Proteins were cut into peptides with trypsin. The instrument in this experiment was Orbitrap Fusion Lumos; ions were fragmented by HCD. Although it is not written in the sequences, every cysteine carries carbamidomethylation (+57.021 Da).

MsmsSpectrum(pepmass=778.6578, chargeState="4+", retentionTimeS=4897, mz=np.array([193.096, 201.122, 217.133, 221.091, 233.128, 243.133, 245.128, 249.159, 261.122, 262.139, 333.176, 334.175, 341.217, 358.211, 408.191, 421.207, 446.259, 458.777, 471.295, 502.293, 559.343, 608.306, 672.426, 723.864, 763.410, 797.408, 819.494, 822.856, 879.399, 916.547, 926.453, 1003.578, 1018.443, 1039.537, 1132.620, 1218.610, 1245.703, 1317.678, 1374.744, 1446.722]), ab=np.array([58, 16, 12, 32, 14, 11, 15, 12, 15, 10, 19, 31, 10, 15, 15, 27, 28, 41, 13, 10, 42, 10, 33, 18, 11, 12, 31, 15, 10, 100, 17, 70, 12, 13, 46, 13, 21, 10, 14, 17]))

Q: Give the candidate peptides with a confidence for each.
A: GYLSPYFINKPETGAVELESPFILLADK
Chance of being right: 99%
Alternatives: none in contention

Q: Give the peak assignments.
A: 262.139 y2, 333.176 y3, 446.259 y4, 559.343 y5, 672.426 y6, 819.494 y7, 916.547 y8, 458.777 y8 2+, 1003.578 y9, 502.293 y9 2+, 1132.620 y10, 1245.703 y11, 1374.744 y12, 221.091 b2, 334.175 b3, 421.207 b4, 193.096 a2, 201.122 internal-LS, 217.133 internal-PF-CO, 233.128 internal-PY-CO, 243.133 internal-EL, 245.128 internal-PF, 261.122 internal-PY, 358.211 internal-PFI, 408.191 internal-PYF, 471.295 internal-PFIL, 763.410 internal-PYFINK

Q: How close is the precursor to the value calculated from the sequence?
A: That is an error of -6.3 ppm, since the calculated m/z is 778.6627.